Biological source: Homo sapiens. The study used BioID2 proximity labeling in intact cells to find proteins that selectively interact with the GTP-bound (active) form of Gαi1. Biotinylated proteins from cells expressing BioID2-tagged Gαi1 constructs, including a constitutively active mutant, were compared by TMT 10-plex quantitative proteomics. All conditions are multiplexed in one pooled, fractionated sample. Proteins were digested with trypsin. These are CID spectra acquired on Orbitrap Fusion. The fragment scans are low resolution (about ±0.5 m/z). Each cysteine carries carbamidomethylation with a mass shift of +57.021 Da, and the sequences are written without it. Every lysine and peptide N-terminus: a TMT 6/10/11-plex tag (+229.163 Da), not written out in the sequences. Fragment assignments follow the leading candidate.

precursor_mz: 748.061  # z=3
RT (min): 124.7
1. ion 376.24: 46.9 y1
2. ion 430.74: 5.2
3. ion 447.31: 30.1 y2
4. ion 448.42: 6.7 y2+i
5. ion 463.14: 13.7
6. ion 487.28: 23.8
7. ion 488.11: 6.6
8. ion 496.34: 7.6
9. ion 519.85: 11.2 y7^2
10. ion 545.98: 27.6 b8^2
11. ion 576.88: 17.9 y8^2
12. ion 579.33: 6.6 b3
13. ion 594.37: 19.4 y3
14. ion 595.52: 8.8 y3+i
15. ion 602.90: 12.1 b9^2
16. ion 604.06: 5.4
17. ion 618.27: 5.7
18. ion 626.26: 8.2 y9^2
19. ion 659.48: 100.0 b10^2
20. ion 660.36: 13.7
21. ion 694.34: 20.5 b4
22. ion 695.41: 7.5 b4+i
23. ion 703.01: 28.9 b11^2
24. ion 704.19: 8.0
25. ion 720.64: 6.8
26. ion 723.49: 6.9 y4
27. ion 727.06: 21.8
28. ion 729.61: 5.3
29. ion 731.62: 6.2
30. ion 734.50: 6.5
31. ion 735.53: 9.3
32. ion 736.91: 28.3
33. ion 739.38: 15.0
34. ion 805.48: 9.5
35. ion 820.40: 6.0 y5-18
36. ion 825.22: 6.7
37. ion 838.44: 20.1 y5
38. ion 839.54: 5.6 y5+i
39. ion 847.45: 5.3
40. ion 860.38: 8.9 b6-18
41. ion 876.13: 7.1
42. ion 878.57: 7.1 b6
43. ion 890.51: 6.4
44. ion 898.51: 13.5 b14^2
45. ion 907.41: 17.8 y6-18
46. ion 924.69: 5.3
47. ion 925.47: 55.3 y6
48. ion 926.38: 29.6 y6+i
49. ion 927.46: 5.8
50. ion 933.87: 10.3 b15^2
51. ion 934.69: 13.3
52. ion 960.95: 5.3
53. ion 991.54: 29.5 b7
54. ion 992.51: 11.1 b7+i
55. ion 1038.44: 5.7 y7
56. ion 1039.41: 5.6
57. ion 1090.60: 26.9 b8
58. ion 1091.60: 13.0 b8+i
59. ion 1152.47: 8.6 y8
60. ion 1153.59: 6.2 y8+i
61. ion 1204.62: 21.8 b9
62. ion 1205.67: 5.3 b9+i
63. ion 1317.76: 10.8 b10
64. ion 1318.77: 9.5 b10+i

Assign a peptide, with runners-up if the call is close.
YSVDPSIVNISDEM[Oxidation]AK
Match confidence: firm, 99%
Close rivals: none

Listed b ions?
b3, b4, b6, b7, b8, b9, b10, b11, b14 and b15.